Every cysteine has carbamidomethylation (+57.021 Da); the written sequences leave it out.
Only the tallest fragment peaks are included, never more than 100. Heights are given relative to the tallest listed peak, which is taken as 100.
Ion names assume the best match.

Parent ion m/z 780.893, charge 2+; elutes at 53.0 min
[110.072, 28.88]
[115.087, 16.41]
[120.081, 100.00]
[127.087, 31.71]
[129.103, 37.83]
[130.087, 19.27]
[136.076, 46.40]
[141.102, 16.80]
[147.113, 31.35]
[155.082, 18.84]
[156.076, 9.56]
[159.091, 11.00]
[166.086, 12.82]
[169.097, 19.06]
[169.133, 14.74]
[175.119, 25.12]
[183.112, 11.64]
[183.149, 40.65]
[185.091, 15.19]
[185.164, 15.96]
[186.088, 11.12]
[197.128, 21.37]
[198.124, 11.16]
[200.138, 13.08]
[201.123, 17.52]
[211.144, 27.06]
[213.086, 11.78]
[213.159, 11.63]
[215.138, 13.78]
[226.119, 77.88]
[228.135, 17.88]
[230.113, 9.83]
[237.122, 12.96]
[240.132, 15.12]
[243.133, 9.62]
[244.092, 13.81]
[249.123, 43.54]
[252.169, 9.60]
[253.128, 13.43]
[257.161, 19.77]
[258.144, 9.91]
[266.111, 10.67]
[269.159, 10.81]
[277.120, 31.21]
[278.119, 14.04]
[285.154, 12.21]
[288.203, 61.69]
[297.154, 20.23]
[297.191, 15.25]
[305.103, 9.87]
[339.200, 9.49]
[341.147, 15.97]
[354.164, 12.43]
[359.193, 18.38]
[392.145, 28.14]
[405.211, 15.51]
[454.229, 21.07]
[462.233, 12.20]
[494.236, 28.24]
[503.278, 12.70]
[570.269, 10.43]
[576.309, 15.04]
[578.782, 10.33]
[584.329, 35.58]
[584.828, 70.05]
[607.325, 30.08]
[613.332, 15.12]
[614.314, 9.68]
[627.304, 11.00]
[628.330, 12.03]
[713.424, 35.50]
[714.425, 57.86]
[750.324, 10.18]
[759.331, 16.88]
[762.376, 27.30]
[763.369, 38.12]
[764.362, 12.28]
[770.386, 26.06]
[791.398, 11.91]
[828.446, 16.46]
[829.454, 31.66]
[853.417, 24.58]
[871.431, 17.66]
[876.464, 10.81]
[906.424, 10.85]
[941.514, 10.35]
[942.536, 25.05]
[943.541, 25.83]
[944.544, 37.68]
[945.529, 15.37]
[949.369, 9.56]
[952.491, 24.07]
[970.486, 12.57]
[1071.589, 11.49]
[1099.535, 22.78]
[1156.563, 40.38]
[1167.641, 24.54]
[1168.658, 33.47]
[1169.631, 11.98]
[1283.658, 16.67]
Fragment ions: y1 = 166.086 | y2 = 237.122 | y4 = 405.211 | y5 = 462.233 | y8 = 791.398 | b2 = 228.135 | b4 = 494.236 | b5 = 607.325 | b6 = 770.386 | b7 = 871.431 | b8 = 970.486 | b9 = 1099.535 | b10 = 1156.563 | b10++ = 578.782 | b11++ = 627.304 | b7-H2O = 853.417 | b8-H2O = 952.491 | b10-NH3++ = 570.269 | a2 = 200.138 | int GPA = 226.119 | int PAA = 240.132 | int GPAA = 297.154 | H immonium = 110.072 | F immonium = 120.081 | Y immonium = 136.076
Rank 1: NIHEIYTVEGPAAF (almost certain)
Theoretical neutral mass: 1559.7620 Da
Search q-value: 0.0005
Species: Psylliodes chrysocephalus
Order not fixed by the main ion series: N1-I2, H3-E4

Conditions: The analysed material came from Psylliodes chrysocephalus. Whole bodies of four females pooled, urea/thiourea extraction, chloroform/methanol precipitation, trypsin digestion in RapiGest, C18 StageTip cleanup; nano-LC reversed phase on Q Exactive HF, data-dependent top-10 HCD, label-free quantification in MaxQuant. The protease here was trypsin. These are HCD spectra.